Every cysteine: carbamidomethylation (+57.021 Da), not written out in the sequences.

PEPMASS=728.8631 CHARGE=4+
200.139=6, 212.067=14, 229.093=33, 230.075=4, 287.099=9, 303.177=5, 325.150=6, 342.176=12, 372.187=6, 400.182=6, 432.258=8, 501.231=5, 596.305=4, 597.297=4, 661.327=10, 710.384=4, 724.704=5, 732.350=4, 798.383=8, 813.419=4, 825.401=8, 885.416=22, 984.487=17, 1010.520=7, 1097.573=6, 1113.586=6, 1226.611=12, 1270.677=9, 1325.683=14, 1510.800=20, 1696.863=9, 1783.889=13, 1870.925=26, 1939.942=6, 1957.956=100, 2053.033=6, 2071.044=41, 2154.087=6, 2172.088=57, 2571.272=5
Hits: {"NNLGDNITISSSADGKVEIVSHNDLSGR": "confident, 99%"}
Modifications: none | Elemental formula: C119H198N38O47 | Monoisotopic mass: 2911.4272 Da | Mass error: -1.3 ppm | Share of listed intensity explained: 89% | Cleavages seen: 18 of 27 | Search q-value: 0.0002 | Species: Verticillium dahliae | Precursor neutral mass: 2911.423 Da | Order not fixed by the main ion series: G4-I7, G15-K16, N23-D24, L25-R28
Marked peaks: 432.258 [y4+] | 661.327 [y6+] | 798.383 [y7+] | 885.416 [y8+] | 984.487 [y9+] | 1097.573 [y10+] | 1226.611 [y11+] | 1325.683 [y12+] | 1510.800 [y14+] | 813.419 [y15++] | 1696.863 [y16+] | 1783.889 [y17+] | 1870.925 [y18+] | 1957.956 [y19+] | 2071.044 [y20+] | 2172.088 [y21+] | 724.704 [y21+++] | 2571.272 [y25+] | 229.093 [b2+] | 342.176 [b3+] | 1939.942 [y19-H2O+] | 2053.033 [y20-H2O+] | 2154.087 [y21-H2O+] | 212.067 [b2-NH3+] | 325.150 [b3-NH3+] | 230.075 [int. DN] | 287.099 [int. GDN] | 372.187 [int. ADGK] | 400.182 [int. NLGD]

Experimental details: Species of origin: Verticillium dahliae JR2. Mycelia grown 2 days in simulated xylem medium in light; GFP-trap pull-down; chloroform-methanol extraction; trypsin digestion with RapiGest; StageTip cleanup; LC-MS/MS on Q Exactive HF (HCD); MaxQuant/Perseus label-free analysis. Sample details: strain: JR2; material: mycelium; medium: simulated xylem medium; time: 2 days; extract: GFP pull-down eluate. The peptides result from digestion with trypsin. Acquisition was done on Q Exactive HF. Charge deconvolution was applied to those fragments whose charge was readable.